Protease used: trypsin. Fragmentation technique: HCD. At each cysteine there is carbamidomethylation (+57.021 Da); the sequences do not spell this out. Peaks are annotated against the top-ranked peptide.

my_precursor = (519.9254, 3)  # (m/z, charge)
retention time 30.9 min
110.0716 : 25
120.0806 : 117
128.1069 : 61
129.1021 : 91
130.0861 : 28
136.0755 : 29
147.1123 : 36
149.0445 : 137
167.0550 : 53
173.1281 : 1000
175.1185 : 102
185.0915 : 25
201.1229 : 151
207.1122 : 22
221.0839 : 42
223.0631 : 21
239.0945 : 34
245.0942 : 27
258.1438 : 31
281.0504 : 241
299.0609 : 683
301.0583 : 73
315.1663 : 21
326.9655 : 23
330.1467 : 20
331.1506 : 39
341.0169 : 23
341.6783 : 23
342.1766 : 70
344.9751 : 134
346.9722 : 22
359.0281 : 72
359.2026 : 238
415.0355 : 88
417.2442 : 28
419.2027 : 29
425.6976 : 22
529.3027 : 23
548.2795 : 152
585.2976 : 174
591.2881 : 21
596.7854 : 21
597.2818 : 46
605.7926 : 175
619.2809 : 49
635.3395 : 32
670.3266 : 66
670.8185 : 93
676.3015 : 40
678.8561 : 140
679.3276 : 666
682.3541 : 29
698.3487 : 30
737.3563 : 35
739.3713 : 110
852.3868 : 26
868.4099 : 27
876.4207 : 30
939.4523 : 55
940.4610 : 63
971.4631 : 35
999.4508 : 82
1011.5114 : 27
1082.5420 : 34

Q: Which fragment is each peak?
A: {"175.1185": "y1 +R", "359.2026": "y3 +PS", "585.2976": "y5 +PE", "682.3541": "y6 +P", "341.6783": "y6++", "739.3713": "y7 +G", "868.4099": "y8 +E", "939.4523": "y9 +A", "548.2795": "y10++ +R", "605.7926": "y11++ +N(+0.98)", "679.3276": "y12++ +F", "201.1229": "b2 +SL", "876.4207": "b8", "342.1766": "y3-NH3", "596.7854": "y11-H2O++", "597.2818": "y11-NH3++", "670.3266": "y12-H2O++", "670.8185": "y12-NH3++", "173.1281": "a2", "185.0915": "int(PS)", "419.2027": "int(FN(+0.98)R)", "120.0806": "immonium F", "940.4610": "y9 isotope"}

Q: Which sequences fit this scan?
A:
* SLFN(+0.98)RAEGPPEPSR, 99%

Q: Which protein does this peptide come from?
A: Receptor-type tyrosine-protein phosphatase-like N (PTPRN, Q16849), residues 640 to 653.

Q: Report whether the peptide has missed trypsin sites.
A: 1, namely after R5.

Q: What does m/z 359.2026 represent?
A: m/z 359.2026 is due to y3, that is, the last 3 residues (PSR), charge 1+.

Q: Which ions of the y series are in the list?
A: y1, y3, y5, y6, y7, y8, y9, y10, y11 and y12.